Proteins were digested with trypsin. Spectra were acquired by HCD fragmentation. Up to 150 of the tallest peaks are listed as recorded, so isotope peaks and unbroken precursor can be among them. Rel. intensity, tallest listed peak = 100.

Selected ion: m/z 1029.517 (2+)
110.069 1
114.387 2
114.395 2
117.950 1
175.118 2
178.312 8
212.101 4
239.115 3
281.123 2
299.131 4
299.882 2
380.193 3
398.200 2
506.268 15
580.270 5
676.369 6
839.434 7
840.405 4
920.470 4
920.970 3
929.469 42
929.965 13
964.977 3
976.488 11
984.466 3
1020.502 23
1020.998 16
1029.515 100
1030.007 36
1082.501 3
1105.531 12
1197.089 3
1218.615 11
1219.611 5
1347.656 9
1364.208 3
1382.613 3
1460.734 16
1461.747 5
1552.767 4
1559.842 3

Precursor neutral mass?
From (m/z − 1.00728) × 2 we get 2057.019 Da.

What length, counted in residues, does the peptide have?
It has 18 residues.

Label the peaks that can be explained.
175.12 y1 +R, 506.27 y4 +PFS, 676.37 y6 +GL, 839.43 y7 +Y, 976.49 y8 +H, 1105.53 y9 +E, 1218.62 y10 +L, 1347.66 y11 +E, 1460.73 y12 +L, 929.47 y16++, 840.41 b8, 920.47 y16-H2O++, 580.27 b6-H2O, 1020.50 parent-H2O++, 1029.52 parent++, 212.10 internal PN, 281.12 internal PNS-H2O, 299.13 internal PNS, 398.20 internal PNSV, 110.07 imm. H, 920.97 y16-H2O++ M+1, 929.97 y16++ M+1, 1021.00 parent-H2O++ M+1, 1219.61 y10 M+1, 1461.75 y12 M+1

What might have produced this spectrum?
EAPNSVLELEHYGLPFSR
Confidence: confident
Could also be: none in contention

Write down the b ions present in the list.
b8.

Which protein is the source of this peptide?
Succinate dehydrogenase [ubiquinone] flavoprotein subunit, mitochondrial (AAT19DRAFT_16281, A0A2T0A2W7, Rhodotorula toruloides), residues 134 to 151 (shared; other genes: 3).

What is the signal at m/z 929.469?
That's y16++ at m/z 929.469, in other words the last 16 residues (PNSVLELEHYGLPFSR), charge 2+.

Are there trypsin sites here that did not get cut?
Zero missed sites.